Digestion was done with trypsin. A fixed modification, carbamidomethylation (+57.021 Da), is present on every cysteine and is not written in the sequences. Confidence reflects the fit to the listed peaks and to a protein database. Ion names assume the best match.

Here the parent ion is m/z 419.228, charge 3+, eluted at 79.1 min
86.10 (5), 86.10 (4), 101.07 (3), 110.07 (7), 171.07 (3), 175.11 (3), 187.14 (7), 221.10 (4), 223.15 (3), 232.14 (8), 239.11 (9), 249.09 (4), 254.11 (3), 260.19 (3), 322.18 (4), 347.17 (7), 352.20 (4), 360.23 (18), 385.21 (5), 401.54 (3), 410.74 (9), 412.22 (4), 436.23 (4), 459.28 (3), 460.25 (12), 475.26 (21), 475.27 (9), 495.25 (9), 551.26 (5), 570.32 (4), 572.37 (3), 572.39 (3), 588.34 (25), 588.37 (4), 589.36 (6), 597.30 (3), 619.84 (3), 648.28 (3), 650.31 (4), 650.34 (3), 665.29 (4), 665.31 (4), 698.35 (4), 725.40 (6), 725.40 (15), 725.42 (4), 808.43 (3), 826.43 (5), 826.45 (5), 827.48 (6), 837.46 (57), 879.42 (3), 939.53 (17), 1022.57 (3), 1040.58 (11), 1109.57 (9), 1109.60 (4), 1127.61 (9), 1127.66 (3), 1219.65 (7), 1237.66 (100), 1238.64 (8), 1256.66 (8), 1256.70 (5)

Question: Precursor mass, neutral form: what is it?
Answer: Subtract 1.00728 from the m/z and multiply the result by 3: 1254.662 Da.

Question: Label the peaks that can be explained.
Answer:
86.10: L/I immonium
101.07: a1
110.07: H immonium
352.20: internal ITH
360.23: y3
412.22: b4-H2O
475.26: y4
588.34: y5
725.40: y6
808.43: y7-H2O
826.45: y7
879.42: b8-NH3
939.53: y8
1022.57: y9-H2O
1040.58: y9
1109.57: b10
1109.60: y10-H2O
1127.61: y10

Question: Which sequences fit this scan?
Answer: {"QSTITHIDGRK": "99%"}